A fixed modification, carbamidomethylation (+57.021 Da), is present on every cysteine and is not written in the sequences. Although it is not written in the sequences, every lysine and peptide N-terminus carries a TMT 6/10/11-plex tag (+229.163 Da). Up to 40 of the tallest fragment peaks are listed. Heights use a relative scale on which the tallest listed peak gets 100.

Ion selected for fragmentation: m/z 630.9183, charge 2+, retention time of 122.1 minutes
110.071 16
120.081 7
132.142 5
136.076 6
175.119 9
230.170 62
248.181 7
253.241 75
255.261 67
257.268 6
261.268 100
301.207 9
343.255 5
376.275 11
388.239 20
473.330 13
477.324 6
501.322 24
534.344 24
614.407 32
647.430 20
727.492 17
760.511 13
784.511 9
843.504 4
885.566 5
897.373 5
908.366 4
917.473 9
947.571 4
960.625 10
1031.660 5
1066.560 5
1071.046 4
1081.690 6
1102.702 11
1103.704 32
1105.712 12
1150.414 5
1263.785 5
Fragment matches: 376.28: y1 +K; 477.32: y2 +T; 534.34: y3 +G; 647.43: y4 +L; 760.51: y5 +L; 960.63: y7 +SI; 301.21: b1 +A; 388.24: b2 +S; 501.32: b3 +I; 614.41: b4 +L; 727.49: b5 +L; 784.51: b6 +G; 885.57: b7 +T; 473.33: a3; 230.17: intact tag
Proposed peptide: ASILLGTK
Reliability: very strong
Theoretical neutral mass: 1259.8219 Da; Precursor error: +0.1 ppm; Bonds covered: 7 of 7; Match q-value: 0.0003; Protein: Nuclear pore complex protein Nup93 (MGAL_10B032005, A0A8B6HF92); Protein positions: 63-70; Taxon: Mytilus galloprovincialis; Neutral mass: 1259.822 Da; Order taken from the database: none

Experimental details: The specimen is from Mytilus galloprovincialis. Sample conditions: run type: fraction series; material: gills; mixed conditions: control, solvent control (acetone) and TDCPP 10 µg/L at 7 and 28 days; extract: high pH reversed-phase peptide fraction; fraction: fraction 8. The proteins had been digested by trypsin. Note that the instrument was LTQ Orbitrap Elite.